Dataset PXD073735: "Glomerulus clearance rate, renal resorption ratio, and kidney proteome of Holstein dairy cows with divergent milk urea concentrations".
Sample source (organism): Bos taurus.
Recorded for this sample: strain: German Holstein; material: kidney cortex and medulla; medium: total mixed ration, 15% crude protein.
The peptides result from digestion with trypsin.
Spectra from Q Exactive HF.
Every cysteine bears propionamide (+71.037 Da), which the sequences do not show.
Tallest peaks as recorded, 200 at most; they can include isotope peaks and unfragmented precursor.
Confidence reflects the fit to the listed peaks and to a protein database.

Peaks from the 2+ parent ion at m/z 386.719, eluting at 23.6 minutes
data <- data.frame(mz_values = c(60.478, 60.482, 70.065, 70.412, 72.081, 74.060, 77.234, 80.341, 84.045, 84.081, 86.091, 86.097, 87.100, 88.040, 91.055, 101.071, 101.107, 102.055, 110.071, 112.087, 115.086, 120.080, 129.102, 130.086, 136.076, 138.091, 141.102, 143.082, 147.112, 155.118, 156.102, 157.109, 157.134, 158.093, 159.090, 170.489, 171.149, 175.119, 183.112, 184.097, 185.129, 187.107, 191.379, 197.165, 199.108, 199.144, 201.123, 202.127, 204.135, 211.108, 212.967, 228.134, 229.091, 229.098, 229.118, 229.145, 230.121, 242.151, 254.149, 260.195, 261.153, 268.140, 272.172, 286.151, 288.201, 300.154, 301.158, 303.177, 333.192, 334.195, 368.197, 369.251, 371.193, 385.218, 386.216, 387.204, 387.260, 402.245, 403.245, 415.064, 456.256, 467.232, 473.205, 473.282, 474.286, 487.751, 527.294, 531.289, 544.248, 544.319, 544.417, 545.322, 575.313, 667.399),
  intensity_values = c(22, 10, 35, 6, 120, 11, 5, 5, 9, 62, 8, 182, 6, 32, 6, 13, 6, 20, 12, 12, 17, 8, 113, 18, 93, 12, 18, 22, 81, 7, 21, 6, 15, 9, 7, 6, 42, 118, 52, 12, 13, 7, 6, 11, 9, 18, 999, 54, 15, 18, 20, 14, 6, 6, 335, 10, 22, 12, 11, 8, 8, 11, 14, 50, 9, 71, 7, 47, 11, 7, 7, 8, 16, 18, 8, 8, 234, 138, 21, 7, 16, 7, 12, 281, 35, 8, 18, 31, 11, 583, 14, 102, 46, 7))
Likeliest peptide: DLAAVQR, probability 99%
Elemental formula: C32H57N11O11
Bonds covered: 5 of 6
Taxon: Bos taurus
Neutral mass: 771.423 Da
Peak labels:
- 201.123: a2
- 544.319: y5
- 229.118: b2
- 473.282: y4
- 86.097: L/I immonium
- 402.245: y3
- 72.081: V immonium
- 175.119: y1
- 545.322: y5 13C
- 300.154: b3
- 202.127: a2 13C
- 286.151: y2-17
- 303.177: y2
- 474.286: y4 13C
- 88.040: a1
- 143.082: int AA
- 230.121: b2 13C
- 403.245: y3 13C
- 211.108: b2-18
- 527.294: y5-17
- 115.086: int AA-28
- 371.193: b4
- 456.256: y4-17
- 157.134: int LA-28
- 228.134: int VQ
- 185.129: int LA
- 101.071: Q immonium
- 242.151: int AAV
- 112.087: R-17 immonium
- 158.093: y1-17
- 84.045: Q-17 immonium
- 301.158: b3 13C
- 157.109: y1-18
- 87.100: L/I immonium 13C